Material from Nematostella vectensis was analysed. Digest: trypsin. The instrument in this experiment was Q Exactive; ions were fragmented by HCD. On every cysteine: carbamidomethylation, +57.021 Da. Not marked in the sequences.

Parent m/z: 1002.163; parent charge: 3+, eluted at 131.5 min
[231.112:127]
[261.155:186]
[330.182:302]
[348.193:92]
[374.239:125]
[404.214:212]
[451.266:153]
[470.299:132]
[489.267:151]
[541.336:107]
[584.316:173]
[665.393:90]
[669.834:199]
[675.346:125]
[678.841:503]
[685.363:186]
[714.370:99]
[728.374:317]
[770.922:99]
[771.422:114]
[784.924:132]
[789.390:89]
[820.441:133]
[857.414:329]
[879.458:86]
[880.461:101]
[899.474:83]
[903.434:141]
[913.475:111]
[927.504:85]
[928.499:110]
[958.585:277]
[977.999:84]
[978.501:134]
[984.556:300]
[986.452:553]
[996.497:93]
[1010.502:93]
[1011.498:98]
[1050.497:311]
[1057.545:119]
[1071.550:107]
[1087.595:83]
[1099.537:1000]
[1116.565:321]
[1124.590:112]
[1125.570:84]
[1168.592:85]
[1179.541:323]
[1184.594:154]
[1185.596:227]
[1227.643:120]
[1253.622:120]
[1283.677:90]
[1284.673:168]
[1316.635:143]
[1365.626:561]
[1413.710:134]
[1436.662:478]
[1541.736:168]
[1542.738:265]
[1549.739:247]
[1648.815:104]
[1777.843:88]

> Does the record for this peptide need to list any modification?
No modification to report.

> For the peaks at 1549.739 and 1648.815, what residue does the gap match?
The separation is 99.076, consistent with valine (V) at residue mass 99.068.

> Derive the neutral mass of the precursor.
Applying (m/z − 1.00728) × 3 yields 3003.467 Da.

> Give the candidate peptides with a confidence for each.
RGEQLTGDEIKEVLAWEFNNWDLNK
Probability correct: 0.99

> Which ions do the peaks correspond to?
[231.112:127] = ?
[261.155:186] = y2
[330.182:302] = ?
[348.193:92] = ?
[374.239:125] = y3
[404.214:212] = ?
[451.266:153] = ?
[470.299:132] = internal IKEV
[489.267:151] = y4
[541.336:107] = ?
[584.316:173] = b5
[665.393:90] = ?
[669.834:199] = b12-H2O(2+)
[675.346:125] = y5
[678.841:503] = b12(2+)
[685.363:186] = b6
[714.370:99] = ?
[728.374:317] = b13(2+)
[770.922:99] = ?
[771.422:114] = ?
[784.924:132] = b14(2+)
[789.390:89] = y6
[820.441:133] = b15(2+)
[857.414:329] = b8
[879.458:86] = ?
[880.461:101] = ?
[899.474:83] = ?
[903.434:141] = y7
[913.475:111] = b16(2+)
[927.504:85] = ?
[928.499:110] = ?
[958.585:277] = ?
[977.999:84] = b17(2+)
[978.501:134] = b17(2+) M+1
[984.556:300] = ?
[986.452:553] = b9
[996.497:93] = prec-NH3(3+)
[1010.502:93] = ?
[1011.498:98] = ?
[1050.497:311] = y8
[1057.545:119] = ?
[1071.550:107] = a10
[1087.595:83] = ?
[1099.537:1000] = b10
[1116.565:321] = ?
[1124.590:112] = ?
[1125.570:84] = ?
[1168.592:85] = ?
[1179.541:323] = y9
[1184.594:154] = ?
[1185.596:227] = ?
[1227.643:120] = b11
[1253.622:120] = ?
[1283.677:90] = ?
[1284.673:168] = ?
[1316.635:143] = ?
[1365.626:561] = y10
[1413.710:134] = ?
[1436.662:478] = y11
[1541.736:168] = ?
[1542.738:265] = ?
[1549.739:247] = y12
[1648.815:104] = y13
[1777.843:88] = y14
Another precursor seems to contribute: FTVLCQELMNTFIAEGK, charge 2, m/z 1000.99; its peaks: b3 348.193, y4 404.214, y8 879.458, y9 1010.502